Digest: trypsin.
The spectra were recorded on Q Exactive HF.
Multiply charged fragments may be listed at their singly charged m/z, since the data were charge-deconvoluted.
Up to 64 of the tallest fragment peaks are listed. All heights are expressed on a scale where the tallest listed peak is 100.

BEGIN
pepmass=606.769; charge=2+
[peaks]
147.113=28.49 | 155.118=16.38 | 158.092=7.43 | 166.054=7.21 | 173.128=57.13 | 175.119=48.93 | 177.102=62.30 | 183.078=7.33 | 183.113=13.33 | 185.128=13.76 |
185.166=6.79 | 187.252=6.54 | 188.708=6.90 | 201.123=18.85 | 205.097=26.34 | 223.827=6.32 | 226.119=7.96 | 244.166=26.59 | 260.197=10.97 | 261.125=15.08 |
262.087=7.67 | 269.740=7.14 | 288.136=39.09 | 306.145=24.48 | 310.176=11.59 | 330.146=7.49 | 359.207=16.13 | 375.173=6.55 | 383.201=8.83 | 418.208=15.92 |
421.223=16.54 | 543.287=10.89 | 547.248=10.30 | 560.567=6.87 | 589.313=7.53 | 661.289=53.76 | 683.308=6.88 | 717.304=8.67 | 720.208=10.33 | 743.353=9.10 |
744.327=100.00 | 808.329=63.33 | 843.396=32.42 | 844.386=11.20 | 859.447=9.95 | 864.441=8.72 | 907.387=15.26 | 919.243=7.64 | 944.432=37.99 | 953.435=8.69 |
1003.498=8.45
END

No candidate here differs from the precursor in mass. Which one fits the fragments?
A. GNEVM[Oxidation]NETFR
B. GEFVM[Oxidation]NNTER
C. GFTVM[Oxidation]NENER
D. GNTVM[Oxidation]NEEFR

It is C, GFTVM[Oxidation]NENER.

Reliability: 99%
Identified fragments:
744.327 → y6-CH4SO
808.329 → y6
177.102 → a2
661.289 → y5
175.119 → y1
288.136 → b3-H2O
843.396 → y7-CH4SO
205.097 → b2
306.145 → b3
418.208 → y3
907.387 → y7
547.248 → y4
158.092 → y1-NH3